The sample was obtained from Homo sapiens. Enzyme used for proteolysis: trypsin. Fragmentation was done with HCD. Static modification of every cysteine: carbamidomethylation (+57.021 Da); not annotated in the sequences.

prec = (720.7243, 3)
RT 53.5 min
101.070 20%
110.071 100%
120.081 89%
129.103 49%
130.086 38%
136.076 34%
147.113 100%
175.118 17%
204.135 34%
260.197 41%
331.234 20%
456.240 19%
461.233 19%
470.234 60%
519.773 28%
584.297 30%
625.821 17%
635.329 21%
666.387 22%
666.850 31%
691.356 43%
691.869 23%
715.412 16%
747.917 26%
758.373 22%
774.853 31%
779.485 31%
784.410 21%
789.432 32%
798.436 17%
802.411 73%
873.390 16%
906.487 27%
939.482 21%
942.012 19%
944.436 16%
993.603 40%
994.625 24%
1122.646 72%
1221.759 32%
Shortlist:
* RDLQTSTHVETLLTFSALK, probability 0.99
Mods: none | Elemental formula: C95H158N26O31 | Precursor error: -3.5 ppm | Intensity explained: 68% | Bond coverage: 10 of 18 | Protein: Disintegrin and metalloproteinase domain-containing protein 17 (ADAM17, P78536) | Neutral mass: 2159.151 Da | Order not fixed by the main ion series: R1-T7, T11-L12, F15-S16
Labelled peaks: Imm-Q 101.07, Imm-H 110.07, Imm-F 120.08, y(1)-H2O+ 129.10, y(1)-NH3+ 130.09, y(1)+ 147.11, y(2)+ 260.20, y(3)+ 331.23, b(8)-H2O++ 461.23, b(8)++ 470.23, b(9)++ 519.77, b(10)++ 584.30, b(11)-H2O++ 625.82, y(6)+ 666.39, b(12)++ 691.36, b(7)-H2O+ 784.41, b(14)-H2O++ 789.43, b(14)++ 798.44, b(7)+ 802.41, b(8)+ 939.48, y(9)+ 993.60, y(10)+ 1122.65